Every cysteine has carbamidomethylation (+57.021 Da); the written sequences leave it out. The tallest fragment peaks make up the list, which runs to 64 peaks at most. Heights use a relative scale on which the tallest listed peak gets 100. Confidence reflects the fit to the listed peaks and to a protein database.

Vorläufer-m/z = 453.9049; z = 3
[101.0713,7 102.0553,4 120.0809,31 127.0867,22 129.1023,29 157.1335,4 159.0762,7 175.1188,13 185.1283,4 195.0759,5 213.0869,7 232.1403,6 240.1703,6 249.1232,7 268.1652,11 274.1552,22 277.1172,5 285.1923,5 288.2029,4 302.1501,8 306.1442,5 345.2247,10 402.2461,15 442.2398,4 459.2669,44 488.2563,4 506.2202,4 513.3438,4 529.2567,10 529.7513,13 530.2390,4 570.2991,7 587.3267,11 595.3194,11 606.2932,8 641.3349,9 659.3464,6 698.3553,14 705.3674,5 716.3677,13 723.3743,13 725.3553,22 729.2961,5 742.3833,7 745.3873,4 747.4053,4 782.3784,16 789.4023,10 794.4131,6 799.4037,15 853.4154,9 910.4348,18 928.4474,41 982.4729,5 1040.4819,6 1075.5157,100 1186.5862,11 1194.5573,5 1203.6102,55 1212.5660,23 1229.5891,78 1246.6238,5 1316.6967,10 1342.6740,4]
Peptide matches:
- [Carbamyl]-RGEALASAESIGR (about even)
Observed mass: 1358.693 Da
Peak annotations:
[101.0713,7[unassigned] 102.0553,4[immonium E] 120.0809,31[unassigned] 127.0867,22[unassigned] 129.1023,29[unassigned] 157.1335,4[unassigned] 159.0762,7[unassigned] 175.1188,13[y_1] 185.1283,4[unassigned] 195.0759,5[unassigned] 213.0869,7[unassigned] 232.1403,6[y_2] 240.1703,6[unassigned] 249.1232,7[unassigned] 268.1652,11[unassigned] 274.1552,22[unassigned] 277.1172,5[unassigned] 285.1923,5[unassigned] 288.2029,4[unassigned] 302.1501,8[unassigned] 306.1442,5[unassigned] 345.2247,10[y_3] 402.2461,15[unassigned] 442.2398,4[unassigned] 459.2669,44[unassigned] 488.2563,4[unassigned] 506.2202,4[unassigned] 513.3438,4[unassigned] 529.2567,10[unassigned] 529.7513,13[unassigned] 530.2390,4[unassigned] 570.2991,7[b_5] 587.3267,11[unassigned] 595.3194,11[unassigned] 606.2932,8[unassigned] 641.3349,9[b_6] 659.3464,6[unassigned] 698.3553,14[unassigned] 705.3674,5[unassigned] 716.3677,13[unassigned] 723.3743,13[unassigned] 725.3553,22[unassigned] 729.2961,5[unassigned] 742.3833,7[unassigned] 745.3873,4[unassigned] 747.4053,4[unassigned] 782.3784,16[b_8-NH3] 789.4023,10[unassigned] 794.4131,6[unassigned] 799.4037,15[b_8] 853.4154,9[unassigned] 910.4348,18[b_9-H2O] 928.4474,41[b_9] 982.4729,5[unassigned] 1040.4819,6[unassigned] 1075.5157,100[unassigned] 1186.5862,11[unassigned] 1194.5573,5[unassigned] 1203.6102,55[unassigned] 1212.5660,23[unassigned] 1229.5891,78[unassigned] 1246.6238,5[unassigned] 1316.6967,10[unassigned] 1342.6740,4[unassigned]]

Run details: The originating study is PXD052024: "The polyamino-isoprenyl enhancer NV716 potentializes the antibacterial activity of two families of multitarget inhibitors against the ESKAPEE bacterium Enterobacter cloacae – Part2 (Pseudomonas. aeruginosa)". The sample comes from Pseudomonas aeruginosa BWHPSA046. Recorded for this sample: strain: PAO1; material: total cell lysate; extract: streptavidin enrichment of desthiobiotin-clicked proteins. The proteins were cleaved with trypsin. The instrument was Q Exactive Plus. The peak lists were processed by MaxQuant, which moves fragments of known charge to their 1+ m/z.